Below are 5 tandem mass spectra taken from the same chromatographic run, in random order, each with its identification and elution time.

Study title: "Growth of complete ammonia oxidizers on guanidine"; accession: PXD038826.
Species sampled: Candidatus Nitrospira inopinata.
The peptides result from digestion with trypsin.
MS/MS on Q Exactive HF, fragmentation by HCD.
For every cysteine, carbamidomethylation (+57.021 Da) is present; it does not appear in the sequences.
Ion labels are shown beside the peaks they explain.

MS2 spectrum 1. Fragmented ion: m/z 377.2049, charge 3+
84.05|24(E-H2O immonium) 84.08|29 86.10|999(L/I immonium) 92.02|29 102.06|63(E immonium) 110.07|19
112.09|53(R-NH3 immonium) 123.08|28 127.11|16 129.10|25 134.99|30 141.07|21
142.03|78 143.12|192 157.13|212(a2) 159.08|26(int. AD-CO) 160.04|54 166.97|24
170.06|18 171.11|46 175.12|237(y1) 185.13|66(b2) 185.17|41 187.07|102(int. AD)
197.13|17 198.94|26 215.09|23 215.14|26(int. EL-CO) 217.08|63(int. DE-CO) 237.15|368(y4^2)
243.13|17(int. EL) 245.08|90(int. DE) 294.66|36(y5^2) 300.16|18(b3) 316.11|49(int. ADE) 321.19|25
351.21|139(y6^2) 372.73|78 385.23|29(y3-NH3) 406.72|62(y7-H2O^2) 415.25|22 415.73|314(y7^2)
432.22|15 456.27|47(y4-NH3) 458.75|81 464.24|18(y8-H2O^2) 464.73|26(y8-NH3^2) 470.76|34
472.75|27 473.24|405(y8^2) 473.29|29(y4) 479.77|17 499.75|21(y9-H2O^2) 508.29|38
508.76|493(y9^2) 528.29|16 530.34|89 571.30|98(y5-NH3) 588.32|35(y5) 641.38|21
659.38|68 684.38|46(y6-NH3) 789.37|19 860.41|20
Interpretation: LADELDAARR [99%]
RT (min): 89.9

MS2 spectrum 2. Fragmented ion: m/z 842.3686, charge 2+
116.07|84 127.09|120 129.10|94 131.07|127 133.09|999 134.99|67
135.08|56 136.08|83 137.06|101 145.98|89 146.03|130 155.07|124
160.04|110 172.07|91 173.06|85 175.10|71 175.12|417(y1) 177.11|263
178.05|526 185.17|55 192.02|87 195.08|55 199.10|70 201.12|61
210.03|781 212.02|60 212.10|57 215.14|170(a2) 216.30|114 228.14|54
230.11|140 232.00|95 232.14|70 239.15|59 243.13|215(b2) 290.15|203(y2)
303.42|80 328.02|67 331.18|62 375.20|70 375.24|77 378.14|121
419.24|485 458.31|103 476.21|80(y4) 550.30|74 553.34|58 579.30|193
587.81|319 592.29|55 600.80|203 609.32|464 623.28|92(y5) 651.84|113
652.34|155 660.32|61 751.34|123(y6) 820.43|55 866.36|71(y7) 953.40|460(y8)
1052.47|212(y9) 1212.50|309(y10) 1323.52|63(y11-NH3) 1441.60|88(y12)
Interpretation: LETQCVSDQFADDR [99%]
RT (min): 64.9

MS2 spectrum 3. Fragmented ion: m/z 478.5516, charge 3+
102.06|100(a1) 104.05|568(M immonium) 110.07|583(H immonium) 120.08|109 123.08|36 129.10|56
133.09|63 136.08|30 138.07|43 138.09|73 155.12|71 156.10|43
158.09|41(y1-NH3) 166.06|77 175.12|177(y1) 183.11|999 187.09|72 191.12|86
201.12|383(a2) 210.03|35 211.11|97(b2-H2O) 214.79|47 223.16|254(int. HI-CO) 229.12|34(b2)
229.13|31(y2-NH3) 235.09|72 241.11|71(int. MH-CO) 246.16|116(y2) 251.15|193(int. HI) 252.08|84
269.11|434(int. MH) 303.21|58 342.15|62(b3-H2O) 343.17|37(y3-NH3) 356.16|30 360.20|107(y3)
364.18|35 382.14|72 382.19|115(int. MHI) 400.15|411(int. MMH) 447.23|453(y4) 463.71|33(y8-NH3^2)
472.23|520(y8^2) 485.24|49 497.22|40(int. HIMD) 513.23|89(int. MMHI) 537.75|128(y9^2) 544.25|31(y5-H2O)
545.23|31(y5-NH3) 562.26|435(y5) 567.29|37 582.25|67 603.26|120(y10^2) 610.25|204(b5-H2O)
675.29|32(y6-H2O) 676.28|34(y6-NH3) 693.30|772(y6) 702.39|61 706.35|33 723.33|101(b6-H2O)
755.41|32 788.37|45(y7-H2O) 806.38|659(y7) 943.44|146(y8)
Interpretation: EVMMHIMDSNAR [99%]
RT (min): 91.5

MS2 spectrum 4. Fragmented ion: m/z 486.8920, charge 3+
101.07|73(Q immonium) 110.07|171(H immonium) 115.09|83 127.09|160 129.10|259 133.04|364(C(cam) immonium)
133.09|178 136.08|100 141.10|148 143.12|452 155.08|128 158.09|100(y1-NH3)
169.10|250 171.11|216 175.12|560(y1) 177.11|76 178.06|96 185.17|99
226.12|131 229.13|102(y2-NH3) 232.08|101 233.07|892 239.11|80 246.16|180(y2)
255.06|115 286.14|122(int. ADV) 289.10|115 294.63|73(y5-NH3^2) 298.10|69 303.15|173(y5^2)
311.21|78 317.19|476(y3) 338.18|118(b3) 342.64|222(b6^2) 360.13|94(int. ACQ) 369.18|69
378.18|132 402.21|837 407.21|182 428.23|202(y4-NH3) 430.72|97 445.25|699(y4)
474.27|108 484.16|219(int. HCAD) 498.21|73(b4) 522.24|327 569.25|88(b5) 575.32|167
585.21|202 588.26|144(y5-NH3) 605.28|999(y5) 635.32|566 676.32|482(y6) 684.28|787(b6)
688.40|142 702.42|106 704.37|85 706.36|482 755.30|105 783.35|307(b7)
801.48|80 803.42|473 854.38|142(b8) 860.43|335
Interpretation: VTHCADVACQAAR [99%]
RT (min): 87.8

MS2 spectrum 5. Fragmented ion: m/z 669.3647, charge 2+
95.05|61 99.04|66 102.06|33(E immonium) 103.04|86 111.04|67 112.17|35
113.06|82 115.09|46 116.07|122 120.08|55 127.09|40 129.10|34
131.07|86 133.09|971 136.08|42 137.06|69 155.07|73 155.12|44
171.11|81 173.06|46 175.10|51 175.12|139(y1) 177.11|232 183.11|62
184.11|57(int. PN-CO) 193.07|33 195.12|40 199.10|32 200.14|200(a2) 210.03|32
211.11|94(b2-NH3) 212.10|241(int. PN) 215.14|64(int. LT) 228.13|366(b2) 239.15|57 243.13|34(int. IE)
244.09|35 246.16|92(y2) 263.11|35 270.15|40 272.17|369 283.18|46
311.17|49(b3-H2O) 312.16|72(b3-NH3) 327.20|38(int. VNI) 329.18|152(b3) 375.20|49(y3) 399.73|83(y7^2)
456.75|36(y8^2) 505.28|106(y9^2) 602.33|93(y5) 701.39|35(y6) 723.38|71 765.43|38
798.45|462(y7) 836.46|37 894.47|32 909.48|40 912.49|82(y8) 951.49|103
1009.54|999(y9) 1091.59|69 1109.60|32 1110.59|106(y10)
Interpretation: NLTPNPVNIEAR [99%]
RT (min): 75.0